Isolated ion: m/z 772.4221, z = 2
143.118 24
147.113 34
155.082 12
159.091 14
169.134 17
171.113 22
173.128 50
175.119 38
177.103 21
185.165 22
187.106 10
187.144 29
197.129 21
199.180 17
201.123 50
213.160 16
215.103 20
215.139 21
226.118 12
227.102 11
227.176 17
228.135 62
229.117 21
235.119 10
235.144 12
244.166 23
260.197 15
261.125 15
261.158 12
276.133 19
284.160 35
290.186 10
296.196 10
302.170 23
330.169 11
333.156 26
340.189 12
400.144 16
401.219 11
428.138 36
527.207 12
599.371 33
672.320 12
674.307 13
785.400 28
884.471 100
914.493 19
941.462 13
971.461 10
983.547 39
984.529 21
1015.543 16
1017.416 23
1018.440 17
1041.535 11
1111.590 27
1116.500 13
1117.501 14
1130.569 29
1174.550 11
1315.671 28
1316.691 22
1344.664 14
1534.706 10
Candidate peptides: {"VDAKEELVVQFGIP": "99%"}
Elemental formula: C71H114N16O22; Cleavages seen: 7 of 13; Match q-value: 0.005; Neutral mass: 1542.830 Da
Peak annotations:
215.103: b2
672.320: b6
785.400: b7
884.471: b8
983.547: b9
1111.590: b10
1315.671: b12
984.529: y9-NH3
187.106: a2
333.156: int. QFG

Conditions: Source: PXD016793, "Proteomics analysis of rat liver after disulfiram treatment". The sample originates from Rattus norvegicus. Protease for the digest: trypsin. Mass spectrometer Q Exactive, fragmentation HCD.